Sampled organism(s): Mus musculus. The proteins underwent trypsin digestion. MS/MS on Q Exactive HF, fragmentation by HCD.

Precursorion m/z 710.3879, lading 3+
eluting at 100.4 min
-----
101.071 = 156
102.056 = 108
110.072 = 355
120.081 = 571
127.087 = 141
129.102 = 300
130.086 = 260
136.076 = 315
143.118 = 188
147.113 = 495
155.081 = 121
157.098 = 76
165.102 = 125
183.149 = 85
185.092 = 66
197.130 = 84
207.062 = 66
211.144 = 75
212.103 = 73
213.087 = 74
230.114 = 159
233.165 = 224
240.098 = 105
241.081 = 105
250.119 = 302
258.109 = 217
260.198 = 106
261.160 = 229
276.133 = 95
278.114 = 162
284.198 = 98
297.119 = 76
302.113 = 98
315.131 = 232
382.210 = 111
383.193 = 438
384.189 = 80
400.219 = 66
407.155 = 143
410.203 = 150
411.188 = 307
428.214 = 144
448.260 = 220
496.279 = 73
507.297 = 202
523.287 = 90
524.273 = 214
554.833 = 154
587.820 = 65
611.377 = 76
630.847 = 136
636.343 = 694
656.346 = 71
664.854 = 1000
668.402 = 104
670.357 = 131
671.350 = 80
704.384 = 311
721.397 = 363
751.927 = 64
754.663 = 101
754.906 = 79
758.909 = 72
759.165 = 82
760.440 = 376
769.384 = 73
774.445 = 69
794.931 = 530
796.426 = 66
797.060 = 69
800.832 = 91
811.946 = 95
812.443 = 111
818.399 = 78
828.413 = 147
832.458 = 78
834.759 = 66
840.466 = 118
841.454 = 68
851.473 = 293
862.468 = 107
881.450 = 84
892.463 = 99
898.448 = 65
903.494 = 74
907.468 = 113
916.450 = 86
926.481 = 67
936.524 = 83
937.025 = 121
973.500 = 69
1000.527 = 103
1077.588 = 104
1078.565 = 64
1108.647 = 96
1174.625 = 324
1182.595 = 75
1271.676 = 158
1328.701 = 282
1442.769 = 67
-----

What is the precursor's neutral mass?
That works out to 2128.142 Da: (m/z − 1.00728) × 3.

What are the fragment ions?
147.113 y1 +K
260.198 y2 +I
448.260 y4 +MG
1174.625 y11
587.820 y11^2+
1271.676 y12 +P
636.343 y12^2+
1328.701 y13 +G
664.854 y13^2+
721.397 y14^2+ +I
794.931 y15^2+ +F
851.473 y16^2+ +I
936.524 y18^2+ +GI
258.109 b2 +QE
315.131 b3 +G
428.214 b4 +I
841.454 b16^2+
129.102 y1-H2O
130.086 y1-NH3
656.346 y13-NH3^2+
240.098 b2-H2O
241.081 b2-NH3
297.119 b3-H2O
410.203 b4-H2O
411.188 b4-NH3
523.287 b5-H2O
524.273 b5-NH3
670.357 b6-H2O
840.466 b8-H2O
926.481 b18-H2O^2+
101.071 a1
230.114 a2
400.219 a4
704.384 precursor-H2O^3+
127.087 GP-CO internal
155.081 GP internal
157.098 PS-CO internal
185.092 PS internal
233.165 IF-CO internal
261.160 IF internal
284.198 GII internal
102.056 imm E
120.081 imm F
937.025 y18^2+ isotope

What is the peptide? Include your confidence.
QEGIIFIGPPSSAIRDMGIK
Assignment confidence: high

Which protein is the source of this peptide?
Methylcrotonoyl-CoA carboxylase subunit alpha, mitochondrial (Mccc1, Q99MR8), residues 140 to 159.

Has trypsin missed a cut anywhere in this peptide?
Missed cleavage count: 1; located after R15.

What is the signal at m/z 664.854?
m/z 664.854 corresponds to y13^2+, i.e. the last 13 residues (GPPSSAIRDMGIK), charge 2+.